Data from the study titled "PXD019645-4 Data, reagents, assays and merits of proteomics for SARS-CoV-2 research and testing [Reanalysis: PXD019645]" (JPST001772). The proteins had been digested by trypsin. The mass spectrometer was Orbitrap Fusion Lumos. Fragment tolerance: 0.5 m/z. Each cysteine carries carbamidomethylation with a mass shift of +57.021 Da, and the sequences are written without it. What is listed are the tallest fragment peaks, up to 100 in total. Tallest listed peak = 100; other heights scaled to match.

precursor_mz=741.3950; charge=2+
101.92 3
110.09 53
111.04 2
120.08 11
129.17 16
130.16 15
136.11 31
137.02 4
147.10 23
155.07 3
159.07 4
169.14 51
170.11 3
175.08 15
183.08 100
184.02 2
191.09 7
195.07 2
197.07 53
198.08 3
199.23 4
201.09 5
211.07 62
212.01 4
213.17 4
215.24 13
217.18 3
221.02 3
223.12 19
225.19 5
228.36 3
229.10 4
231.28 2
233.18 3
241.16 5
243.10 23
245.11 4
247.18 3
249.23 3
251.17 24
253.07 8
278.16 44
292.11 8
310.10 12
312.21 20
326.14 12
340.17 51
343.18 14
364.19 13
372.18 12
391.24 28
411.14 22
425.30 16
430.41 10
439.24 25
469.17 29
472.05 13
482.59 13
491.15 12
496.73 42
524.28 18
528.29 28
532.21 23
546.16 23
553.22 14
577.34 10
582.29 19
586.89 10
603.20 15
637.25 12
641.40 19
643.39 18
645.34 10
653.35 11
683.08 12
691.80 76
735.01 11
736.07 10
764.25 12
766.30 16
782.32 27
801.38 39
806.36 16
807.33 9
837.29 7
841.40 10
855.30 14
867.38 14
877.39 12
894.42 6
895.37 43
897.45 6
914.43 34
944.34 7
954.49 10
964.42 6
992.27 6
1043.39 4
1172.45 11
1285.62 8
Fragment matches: 691.80 [y(11)++] | 197.07 [b(2)] | 110.09 [H immonium] | 169.14 [a(2)] | 278.16 [y(2)] | 801.38 [y(6)] | 914.43 [y(7)] | 391.24 [y(3)] | 528.29 [y(4)] | 439.24 [b(4)] | 147.10 [y(1)] | 641.40 [y(5)] | 643.39 [y(10)++] | 129.17 [y(1)-H2O] | 310.10 [b(3)] | 1172.45 [y(9)] | 653.35 [a(6)] | 954.49 [b(8)] | 841.40 [b(7)] | 586.89 [y(9)++] | 292.11 [b(3)-H2O] | 1285.62 [y(10)] | 897.45 [y(7)-NH3] | 1043.39 [y(8)]
ID: VPLEELCLHIMK
Est. probability: 0.99
Competing matches: n/a
PTMs: only the fixed ones
Monoisotopic mass: 1480.7782 Da
Error: -1.9 ppm
Matched intensity: 36%
Backbone bonds with an ion: 11 of 11
Order taken from the database: none